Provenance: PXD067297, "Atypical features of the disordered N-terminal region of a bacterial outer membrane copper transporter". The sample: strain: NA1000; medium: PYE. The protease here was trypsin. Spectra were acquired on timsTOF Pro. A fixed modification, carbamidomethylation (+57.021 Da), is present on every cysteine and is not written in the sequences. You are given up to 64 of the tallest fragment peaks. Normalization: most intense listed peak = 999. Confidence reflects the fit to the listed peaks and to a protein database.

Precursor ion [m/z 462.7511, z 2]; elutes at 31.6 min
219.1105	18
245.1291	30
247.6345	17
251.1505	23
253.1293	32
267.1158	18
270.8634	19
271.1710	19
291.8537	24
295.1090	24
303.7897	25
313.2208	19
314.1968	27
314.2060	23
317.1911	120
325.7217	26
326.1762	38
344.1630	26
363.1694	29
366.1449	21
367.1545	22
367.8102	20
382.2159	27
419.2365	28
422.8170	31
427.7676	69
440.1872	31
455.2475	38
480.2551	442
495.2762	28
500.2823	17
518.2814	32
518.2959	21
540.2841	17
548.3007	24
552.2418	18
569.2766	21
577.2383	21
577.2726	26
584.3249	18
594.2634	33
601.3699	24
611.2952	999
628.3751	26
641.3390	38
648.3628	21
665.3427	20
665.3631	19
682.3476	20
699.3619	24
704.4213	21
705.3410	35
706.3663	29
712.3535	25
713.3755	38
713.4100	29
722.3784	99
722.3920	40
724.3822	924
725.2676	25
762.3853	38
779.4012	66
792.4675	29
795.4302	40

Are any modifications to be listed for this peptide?
No reportable modification.

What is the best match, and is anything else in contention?
1. SLLMYAAR, 99%

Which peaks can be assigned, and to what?
y3+ at 317.1911; y4+ at 480.2551; y5+ at 611.2952; y6+ at 724.3822; y7++ at 419.2365; b3+ at 314.2060; y5-NH3+ at 594.2634; internal LM at 245.1291; internal MY-CO at 267.1158; internal MY at 295.1090; internal MYA at 366.1449

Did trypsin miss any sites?
Zero.